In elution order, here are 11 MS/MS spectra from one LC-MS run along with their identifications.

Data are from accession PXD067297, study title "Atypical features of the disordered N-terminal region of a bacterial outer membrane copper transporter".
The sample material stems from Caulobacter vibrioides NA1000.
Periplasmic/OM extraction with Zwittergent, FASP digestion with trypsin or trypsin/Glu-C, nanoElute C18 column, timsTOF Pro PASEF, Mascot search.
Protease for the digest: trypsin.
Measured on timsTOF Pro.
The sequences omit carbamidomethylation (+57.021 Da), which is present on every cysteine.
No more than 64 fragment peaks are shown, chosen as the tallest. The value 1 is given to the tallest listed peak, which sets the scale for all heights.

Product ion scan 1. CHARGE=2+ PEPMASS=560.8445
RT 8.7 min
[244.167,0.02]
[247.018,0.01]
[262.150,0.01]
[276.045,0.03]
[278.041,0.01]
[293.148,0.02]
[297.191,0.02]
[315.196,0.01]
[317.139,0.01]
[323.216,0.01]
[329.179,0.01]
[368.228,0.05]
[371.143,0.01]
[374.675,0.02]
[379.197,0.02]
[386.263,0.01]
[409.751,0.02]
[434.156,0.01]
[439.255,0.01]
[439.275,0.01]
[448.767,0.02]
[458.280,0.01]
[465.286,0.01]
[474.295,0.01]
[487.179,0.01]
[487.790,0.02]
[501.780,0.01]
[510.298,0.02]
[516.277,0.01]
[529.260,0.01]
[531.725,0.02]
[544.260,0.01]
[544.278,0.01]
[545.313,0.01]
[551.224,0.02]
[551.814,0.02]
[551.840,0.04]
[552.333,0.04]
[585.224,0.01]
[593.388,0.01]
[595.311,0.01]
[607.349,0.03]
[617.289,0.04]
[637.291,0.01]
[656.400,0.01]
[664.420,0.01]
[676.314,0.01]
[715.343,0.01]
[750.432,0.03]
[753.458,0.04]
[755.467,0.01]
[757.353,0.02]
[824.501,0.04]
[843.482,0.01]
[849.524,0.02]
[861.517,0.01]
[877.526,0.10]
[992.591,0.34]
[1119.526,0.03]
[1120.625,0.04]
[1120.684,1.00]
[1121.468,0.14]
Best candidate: KPAAPKAAAAPK
Reliability: confident, 99%
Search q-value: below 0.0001; Residues the ladder does not order: P2-A3
Peaks accounted for:
244.167	y2
297.191	b3
368.228	b4
439.275	b10²⁺
465.286	b5
487.790	b11²⁺
551.840	precursor-H2O²⁺
552.333	precursor-NH3²⁺
593.388	b6
656.400	y7
664.420	b7
753.458	y8
824.501	y9
877.526	b10
992.591	y11
1120.684	precursor

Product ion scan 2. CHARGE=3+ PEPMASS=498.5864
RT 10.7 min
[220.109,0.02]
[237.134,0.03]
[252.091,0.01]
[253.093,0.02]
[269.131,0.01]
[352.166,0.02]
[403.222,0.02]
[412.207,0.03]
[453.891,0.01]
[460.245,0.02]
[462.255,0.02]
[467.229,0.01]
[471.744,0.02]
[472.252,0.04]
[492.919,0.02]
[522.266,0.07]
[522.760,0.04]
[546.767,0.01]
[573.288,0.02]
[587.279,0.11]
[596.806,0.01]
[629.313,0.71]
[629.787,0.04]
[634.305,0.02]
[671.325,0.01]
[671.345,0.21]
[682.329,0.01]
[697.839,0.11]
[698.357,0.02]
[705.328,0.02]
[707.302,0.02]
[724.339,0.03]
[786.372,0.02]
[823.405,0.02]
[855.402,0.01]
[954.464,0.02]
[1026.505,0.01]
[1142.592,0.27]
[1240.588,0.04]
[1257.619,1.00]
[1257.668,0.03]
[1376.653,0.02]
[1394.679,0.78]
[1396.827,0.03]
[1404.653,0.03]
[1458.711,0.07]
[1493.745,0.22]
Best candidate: VHDVTRDPNGVER
Reliability: confident, 99%
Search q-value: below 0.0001; Residues the ladder does not order: P8-N9, V11-R13
Peaks accounted for:
237.134	b2
253.093	int(HD)
352.166	b3
403.222	y3
412.207	b7²⁺
460.245	y4
471.744	y8²⁺
472.252	int(DVTR)
492.919	precursor-NH3³⁺
522.266	y9²⁺
587.279	b11-NH3²⁺
629.313	y11²⁺
671.345	y6
697.839	y12²⁺
786.372	y7
823.405	b7
1026.505	y9-NH3
1142.592	y10
1240.588	y11-NH3
1257.619	y11
1376.653	y12-H2O
1394.679	y12
1493.745	precursor

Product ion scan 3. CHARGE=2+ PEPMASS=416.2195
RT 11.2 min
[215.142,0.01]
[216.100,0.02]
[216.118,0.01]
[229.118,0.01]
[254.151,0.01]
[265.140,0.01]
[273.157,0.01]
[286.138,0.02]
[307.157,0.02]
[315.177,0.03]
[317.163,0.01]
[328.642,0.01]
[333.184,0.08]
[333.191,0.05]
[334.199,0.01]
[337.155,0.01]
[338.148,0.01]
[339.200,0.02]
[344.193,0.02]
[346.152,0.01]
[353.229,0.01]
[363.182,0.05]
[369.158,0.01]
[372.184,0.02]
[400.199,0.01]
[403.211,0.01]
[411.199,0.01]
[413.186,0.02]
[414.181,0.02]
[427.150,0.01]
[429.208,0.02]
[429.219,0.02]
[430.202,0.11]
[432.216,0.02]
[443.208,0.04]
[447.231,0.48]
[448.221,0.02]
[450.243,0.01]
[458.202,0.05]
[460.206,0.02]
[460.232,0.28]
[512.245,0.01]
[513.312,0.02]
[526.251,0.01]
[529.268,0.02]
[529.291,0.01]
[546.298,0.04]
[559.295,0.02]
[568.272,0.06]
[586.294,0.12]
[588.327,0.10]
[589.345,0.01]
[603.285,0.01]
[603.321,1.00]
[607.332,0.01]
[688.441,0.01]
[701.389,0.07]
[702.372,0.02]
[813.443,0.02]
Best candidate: EVGVNTGR
Reliability: fairly confident, 95%
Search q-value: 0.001; Residues the ladder does not order: E1-V2, T6-R8
Peaks accounted for:
216.100	int(NT)
229.118	b2
265.140	y5-NH3²⁺
286.138	b3
315.177	y3-H2O
333.191	y3
429.219	y4-H2O
430.202	y4-NH3
447.231	y4
529.268	y5-NH3
546.298	y5
586.294	y6-NH3
603.321	y6

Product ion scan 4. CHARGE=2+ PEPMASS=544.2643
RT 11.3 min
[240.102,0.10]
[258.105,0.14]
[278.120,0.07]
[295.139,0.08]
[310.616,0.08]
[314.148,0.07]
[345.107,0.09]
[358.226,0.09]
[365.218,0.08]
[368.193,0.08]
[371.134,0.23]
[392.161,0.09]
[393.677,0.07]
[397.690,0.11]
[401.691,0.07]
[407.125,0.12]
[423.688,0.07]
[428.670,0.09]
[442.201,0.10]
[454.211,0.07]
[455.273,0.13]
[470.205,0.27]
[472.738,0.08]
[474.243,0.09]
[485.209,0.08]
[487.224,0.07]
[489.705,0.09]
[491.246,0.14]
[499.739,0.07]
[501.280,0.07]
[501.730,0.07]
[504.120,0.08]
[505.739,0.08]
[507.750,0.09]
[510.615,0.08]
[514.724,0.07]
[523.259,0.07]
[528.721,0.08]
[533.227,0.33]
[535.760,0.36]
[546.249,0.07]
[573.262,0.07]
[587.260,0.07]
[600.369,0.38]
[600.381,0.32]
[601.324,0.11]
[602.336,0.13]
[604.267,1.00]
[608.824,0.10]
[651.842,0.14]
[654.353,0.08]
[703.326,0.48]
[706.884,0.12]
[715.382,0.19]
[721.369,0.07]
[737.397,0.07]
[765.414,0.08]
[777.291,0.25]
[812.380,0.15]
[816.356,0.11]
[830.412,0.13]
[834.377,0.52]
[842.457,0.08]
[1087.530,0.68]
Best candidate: (ac)-TNDDPKVEK
Reliability: fairly confident, 90%
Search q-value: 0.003; Residues the ladder does not order: P5-V7, E8-K9
Peaks accounted for:
240.102	b2-H2O
258.105	b2
397.690	b7-H2O²⁺
472.738	y8²⁺
535.760	precursor-NH3²⁺
600.369	y5
812.380	b7
830.412	y7

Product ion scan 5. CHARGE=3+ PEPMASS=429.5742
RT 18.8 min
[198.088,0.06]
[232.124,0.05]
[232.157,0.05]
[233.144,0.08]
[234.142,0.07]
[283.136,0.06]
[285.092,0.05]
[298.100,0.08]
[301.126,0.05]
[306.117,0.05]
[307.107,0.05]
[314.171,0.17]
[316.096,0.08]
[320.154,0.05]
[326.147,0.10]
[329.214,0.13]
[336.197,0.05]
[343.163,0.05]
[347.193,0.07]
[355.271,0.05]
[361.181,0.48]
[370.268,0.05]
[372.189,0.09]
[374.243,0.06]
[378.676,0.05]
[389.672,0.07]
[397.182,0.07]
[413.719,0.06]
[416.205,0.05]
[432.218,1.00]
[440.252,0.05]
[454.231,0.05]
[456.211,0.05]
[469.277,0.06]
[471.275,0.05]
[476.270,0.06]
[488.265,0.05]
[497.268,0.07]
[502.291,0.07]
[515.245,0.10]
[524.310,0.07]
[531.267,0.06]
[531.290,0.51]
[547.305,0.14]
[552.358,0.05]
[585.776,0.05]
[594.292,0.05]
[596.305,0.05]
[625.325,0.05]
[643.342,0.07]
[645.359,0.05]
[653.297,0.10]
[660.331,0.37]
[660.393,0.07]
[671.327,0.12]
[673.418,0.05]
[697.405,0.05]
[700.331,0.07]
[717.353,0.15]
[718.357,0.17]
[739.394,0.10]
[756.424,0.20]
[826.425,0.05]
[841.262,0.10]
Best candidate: LKSQLGEVAEGR
Reliability: confident, 99%
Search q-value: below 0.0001; Residues the ladder does not order: L1-S3, Q4-L5, E10-R12
Peaks accounted for:
329.214	b3
361.181	y3
432.218	y4
440.252	b4-NH3
531.290	y5
552.358	b5-H2O
660.331	y6
700.331	y7-NH3
717.353	y7
739.394	b7-NH3
756.424	b7

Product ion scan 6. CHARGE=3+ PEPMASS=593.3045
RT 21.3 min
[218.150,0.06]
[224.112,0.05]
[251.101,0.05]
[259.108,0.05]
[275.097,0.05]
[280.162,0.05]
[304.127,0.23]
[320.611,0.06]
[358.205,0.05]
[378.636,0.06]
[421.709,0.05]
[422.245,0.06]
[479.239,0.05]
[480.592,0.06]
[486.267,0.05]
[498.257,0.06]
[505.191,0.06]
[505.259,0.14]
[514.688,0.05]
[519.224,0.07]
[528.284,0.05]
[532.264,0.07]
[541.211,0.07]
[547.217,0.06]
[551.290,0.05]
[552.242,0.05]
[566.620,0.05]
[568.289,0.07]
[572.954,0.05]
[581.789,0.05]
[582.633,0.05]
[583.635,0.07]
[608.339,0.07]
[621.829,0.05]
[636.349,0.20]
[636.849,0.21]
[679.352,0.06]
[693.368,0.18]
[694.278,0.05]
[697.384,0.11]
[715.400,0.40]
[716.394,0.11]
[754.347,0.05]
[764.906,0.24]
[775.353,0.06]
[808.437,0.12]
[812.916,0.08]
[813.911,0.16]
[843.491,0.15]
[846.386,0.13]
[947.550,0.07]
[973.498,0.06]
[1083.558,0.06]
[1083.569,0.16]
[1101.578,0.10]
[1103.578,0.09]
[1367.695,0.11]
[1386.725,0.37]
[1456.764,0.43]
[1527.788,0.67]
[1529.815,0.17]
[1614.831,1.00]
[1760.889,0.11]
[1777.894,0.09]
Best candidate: YSAANGIEEKPISAEAK
Reliability: confident, 99%
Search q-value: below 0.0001; Residues the ladder does not order: G6-I7, P11-I12, S13-E15, A16-K17
Peaks accounted for:
218.150	y2
251.101	b2
304.127	b3-H2O
358.205	y7²⁺
422.245	y8²⁺
498.257	int(PISAE)
505.259	y5
532.264	b10²⁺
547.217	b6-NH3
551.290	y10²⁺
636.349	y12²⁺
636.849	y12²⁺ 13C
693.368	y13²⁺
697.384	y7-H2O
715.400	y7
843.491	y8
1083.569	y10-H2O
1101.578	y10
1367.695	y13-H2O
1456.764	y14
1527.788	y15
1614.831	y16
1777.894	precursor

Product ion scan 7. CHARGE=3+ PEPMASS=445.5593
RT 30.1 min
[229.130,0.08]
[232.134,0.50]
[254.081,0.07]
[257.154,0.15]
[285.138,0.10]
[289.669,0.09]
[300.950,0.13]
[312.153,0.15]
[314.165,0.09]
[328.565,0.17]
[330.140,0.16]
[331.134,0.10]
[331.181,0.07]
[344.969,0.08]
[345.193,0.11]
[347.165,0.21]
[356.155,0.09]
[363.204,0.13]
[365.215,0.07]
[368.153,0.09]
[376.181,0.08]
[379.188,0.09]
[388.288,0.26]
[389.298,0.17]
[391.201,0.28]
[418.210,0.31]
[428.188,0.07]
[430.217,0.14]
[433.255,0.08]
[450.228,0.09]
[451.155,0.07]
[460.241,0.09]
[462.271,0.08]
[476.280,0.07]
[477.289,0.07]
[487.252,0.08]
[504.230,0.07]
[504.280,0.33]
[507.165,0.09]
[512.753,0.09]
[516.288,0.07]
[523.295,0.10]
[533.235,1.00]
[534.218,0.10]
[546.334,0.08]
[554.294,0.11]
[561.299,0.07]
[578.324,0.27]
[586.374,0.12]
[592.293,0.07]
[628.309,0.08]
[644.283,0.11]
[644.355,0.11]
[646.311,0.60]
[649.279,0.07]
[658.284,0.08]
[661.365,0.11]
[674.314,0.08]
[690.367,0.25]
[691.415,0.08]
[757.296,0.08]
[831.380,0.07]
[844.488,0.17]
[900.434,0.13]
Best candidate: KFDLGQIDADGR
Reliability: confident, 99%
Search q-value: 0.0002; Residues the ladder does not order: K1-D3, D10-R12
Peaks accounted for:
330.140	y3-NH3
347.165	y3
363.204	a3
391.201	b3
418.210	y4
450.228	b8-H2O²⁺
487.252	b4-NH3
504.280	b4
533.235	y5
561.299	b5
628.309	y6-H2O
646.311	y6
831.380	y8
900.434	b8-NH3

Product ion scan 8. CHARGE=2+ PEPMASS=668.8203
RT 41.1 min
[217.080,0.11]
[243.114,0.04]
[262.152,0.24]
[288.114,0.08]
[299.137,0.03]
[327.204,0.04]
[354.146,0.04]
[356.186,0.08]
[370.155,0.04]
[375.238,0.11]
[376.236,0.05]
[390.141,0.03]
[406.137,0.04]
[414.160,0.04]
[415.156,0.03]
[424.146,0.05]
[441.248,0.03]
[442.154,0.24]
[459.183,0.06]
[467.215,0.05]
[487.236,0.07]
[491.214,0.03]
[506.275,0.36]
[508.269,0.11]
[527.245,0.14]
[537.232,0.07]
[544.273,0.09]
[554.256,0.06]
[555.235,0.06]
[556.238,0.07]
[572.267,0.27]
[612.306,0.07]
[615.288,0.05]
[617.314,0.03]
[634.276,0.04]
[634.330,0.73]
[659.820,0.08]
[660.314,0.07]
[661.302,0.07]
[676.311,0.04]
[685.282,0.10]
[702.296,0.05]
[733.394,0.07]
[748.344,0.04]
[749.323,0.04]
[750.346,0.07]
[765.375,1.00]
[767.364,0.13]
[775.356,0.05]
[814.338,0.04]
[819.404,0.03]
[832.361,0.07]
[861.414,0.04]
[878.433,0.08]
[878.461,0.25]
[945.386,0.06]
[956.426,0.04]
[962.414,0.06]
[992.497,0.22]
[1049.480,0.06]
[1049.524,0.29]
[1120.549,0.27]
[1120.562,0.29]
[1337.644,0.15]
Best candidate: SEAGNLMQMISR
Reliability: confident, 99%
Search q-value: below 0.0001; Residues the ladder does not order: S1-E2, S11-R12
Peaks accounted for:
217.080	b2
262.152	y2
288.114	b3
375.238	y3
442.154	b5-NH3
459.183	b5
487.236	int(NLMQ)
506.275	y4
544.273	a6
554.256	b6-H2O
555.235	b6-NH3
572.267	b6
617.314	y5-NH3
634.330	y5
659.820	precursor-H2O²⁺
660.314	precursor-NH3²⁺
748.344	y6-NH3
765.375	y6
814.338	b8-NH3
878.461	y7
945.386	b9-NH3
962.414	b9
992.497	y8
1049.524	y9
1120.562	y10

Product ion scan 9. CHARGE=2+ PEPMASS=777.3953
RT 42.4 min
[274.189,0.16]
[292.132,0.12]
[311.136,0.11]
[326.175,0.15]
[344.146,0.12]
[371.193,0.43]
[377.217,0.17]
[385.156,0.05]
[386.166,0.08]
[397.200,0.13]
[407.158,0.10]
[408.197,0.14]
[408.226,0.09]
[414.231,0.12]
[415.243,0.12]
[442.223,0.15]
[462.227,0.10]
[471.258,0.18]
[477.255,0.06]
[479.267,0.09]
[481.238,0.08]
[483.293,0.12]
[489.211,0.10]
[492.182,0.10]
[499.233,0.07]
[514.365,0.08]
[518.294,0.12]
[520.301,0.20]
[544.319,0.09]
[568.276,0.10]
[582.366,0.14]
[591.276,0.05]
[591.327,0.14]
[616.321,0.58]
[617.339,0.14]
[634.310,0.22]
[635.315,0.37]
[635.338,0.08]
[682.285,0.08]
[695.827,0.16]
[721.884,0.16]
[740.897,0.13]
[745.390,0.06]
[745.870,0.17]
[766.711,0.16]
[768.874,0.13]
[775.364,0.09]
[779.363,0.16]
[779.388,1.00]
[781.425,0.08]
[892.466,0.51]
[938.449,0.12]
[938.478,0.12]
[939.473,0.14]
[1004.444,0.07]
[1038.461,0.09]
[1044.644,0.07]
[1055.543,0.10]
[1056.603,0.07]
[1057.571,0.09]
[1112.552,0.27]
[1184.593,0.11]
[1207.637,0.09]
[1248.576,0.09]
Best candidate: GEALAGYLYPACIR
Reliability: fairly confident, 90%
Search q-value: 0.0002; Residues the ladder does not order: G1-L4, P10-R14
Peaks accounted for:
371.193	b4
414.231	a5
442.223	b5
481.238	b6-H2O
616.321	y5
768.874	precursor-NH3²⁺
779.388	y6
892.466	y7
938.449	b9
1055.543	y8
1112.552	y9
1248.576	b12-H2O

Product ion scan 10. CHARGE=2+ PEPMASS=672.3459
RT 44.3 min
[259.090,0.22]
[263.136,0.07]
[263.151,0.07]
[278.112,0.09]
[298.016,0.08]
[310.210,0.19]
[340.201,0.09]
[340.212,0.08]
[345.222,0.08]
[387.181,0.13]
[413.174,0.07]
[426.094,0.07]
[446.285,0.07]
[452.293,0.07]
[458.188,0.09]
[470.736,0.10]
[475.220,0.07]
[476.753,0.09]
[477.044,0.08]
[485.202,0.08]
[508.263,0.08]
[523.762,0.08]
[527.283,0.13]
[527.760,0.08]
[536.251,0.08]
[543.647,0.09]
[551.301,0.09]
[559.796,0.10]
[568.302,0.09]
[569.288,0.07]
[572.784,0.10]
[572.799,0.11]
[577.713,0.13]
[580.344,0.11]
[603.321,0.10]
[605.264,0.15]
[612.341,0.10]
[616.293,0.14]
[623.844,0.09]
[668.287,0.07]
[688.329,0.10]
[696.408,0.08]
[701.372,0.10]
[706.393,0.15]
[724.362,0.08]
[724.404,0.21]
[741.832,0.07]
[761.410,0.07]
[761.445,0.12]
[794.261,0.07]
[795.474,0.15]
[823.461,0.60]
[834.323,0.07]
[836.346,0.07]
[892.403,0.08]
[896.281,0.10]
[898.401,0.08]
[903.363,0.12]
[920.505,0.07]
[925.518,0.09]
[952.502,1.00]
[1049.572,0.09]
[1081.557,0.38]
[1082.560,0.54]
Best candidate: LPVAAQSGVEEMI
Reliability: confident, 99%
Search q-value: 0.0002; Residues the ladder does not order: L1-V3, S7-G8, M12-I13
Peaks accounted for:
310.210	b3
452.293	b5
580.344	b6
706.393	b8-H2O
724.404	b8
795.474	a9
823.461	b9
892.403	y8
952.502	b10
1081.557	b11

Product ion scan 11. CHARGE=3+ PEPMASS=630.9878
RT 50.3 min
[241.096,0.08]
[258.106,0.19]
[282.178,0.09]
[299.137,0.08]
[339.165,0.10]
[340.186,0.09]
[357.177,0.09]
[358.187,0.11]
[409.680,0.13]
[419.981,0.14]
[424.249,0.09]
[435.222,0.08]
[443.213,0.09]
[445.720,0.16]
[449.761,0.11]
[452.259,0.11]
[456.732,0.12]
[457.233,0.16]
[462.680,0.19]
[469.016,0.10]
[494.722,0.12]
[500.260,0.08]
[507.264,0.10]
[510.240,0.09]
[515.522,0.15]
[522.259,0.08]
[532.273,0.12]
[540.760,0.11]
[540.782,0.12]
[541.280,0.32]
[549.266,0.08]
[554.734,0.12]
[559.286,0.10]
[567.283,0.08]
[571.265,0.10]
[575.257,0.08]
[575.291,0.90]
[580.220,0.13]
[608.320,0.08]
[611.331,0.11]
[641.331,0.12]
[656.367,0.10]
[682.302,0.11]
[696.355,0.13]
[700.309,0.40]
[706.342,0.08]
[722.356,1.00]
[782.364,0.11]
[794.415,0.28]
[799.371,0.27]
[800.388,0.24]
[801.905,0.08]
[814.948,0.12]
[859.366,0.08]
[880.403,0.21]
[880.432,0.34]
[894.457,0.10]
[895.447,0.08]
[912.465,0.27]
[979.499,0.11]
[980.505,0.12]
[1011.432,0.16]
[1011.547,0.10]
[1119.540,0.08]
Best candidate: EQVIDDVIVSAFGSAGQR
Reliability: fairly confident, 90%
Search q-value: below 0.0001; Residues the ladder does not order: E1-Q2, I4-D6, S10-A11, G13-R18
Peaks accounted for:
258.106	b2
339.165	b3-H2O
357.177	b3
443.213	int(VIDD)
452.259	b4-H2O
500.260	y5-H2O
567.283	b5-H2O
575.291	y6
682.302	b6-H2O
700.309	b6
722.356	y7
782.364	b7-NH3
799.371	b7
880.432	y9
894.457	b8-H2O
895.447	b8-NH3
912.465	b8
979.499	y10
980.505	y10 13C
1011.547	b9